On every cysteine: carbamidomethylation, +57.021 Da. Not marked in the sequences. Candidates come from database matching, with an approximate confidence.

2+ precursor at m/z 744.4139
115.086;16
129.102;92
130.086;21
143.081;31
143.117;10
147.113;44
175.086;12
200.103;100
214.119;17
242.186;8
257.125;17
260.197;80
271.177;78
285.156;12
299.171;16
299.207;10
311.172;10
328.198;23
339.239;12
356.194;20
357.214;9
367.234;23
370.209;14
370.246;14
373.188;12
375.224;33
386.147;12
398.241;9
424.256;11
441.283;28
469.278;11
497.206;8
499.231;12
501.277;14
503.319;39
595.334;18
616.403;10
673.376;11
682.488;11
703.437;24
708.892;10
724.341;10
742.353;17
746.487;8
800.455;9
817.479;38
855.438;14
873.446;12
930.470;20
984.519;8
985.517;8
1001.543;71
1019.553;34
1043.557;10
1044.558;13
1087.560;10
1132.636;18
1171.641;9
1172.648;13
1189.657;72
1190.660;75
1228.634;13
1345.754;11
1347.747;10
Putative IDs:
1. AAGVGLW[Oxidation]NSIKDLK	toss-up, 45%
2. AAGVGIW[Oxidation]NSIKDLK	toss-up, 45%
Observed mass: 1486.813 Da
Explained peaks for the leading candidate: 147.11 (y1) | 260.20 (y2) | 375.22 (y3) | 503.32 (y4) | 616.40 (y5) | 703.44 (y6) | 817.48 (y7) | 1019.55 (y8) | 1132.64 (y9) | 1189.66 (y10) | 595.33 (y10^2+) | 1345.75 (y12) | 673.38 (y12^2+) | 708.89 (y13^2+) | 143.08 (b2) | 200.10 (b3) | 299.17 (b4) | 356.19 (b5) | 469.28 (b6) | 985.52 (b10) | 1228.63 (b12) | 129.10 (y1-18) | 130.09 (y1-17) | 242.19 (y2-18) | 357.21 (y3-18) | 800.46 (y7-17) | 1001.54 (y8-18) | 501.28 (y8-18^2+) | 1171.64 (y10-18) | 115.09 (a2) | 271.18 (a4) | 328.20 (a5) | 441.28 (a6) | 214.12 (internal-GVG) | 285.16 (internal-AGVG) | 373.19 (internal-GLW[Oxidation]) | 1172.65 (y10-18 M+1) | 1190.66 (y10 M+1)

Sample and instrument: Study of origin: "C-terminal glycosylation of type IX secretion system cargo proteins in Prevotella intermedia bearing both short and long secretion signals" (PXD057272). This one is from Prevotella intermedia ATCC 25611 = DSM 20706. The sample: strain: ATCC 25611; medium: brain-heart infusion and tryptic soy broth with hemin, vitamin K and cysteine; time: 24 h growth. The digest was prepared with trypsin. What were the spectra measured on? Orbitrap Fusion Lumos.